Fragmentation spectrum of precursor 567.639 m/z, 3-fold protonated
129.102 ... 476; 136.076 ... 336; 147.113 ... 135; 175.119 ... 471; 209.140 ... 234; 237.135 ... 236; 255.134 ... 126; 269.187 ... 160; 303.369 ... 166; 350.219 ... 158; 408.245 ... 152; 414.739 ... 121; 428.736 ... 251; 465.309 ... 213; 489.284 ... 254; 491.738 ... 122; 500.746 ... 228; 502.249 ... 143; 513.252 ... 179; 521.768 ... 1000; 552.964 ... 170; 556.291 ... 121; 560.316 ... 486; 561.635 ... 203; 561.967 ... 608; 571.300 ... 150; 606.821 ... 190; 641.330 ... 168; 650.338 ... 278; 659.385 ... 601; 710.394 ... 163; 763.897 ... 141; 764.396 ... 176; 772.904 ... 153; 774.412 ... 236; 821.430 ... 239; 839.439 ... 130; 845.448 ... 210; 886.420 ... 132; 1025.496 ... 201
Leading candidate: [Formyl]-KLRETAEADVASLNR, probability 0.40; else KLRET[Formyl]AEADVASLNR, probability 0.30
Peak labels (best match): 129.102 (a1); 175.119 (y1); 428.736 (b7++); 489.284 (y4); 513.252 (b9-NH3++); 521.768 (b9++); 560.316 (y5); 561.635 (precursor-H2O+++); 561.967 (precursor-NH3+++); 571.300 (b10++); 606.821 (b11++); 641.330 (b12-H2O++); 650.338 (b12++); 659.385 (y6); 710.394 (b6-NH3); 763.897 (b14++); 764.396 (y14-NH3++); 772.904 (y14++); 774.412 (y7); 839.439 (b7-NH3); 845.448 (y8); 1025.496 (b9-NH3)

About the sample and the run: The biological material was derived from Homo sapiens. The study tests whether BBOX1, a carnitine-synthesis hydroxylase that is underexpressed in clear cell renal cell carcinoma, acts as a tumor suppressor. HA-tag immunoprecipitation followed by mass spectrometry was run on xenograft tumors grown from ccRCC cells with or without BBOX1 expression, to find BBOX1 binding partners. Sample conditions: material: cell-derived xenograft tumor; extract: HA-agarose immunoprecipitate, tryptic digest. Protein cleavage by trypsin. Instrument = Q Exactive HF; fragmentation = HCD.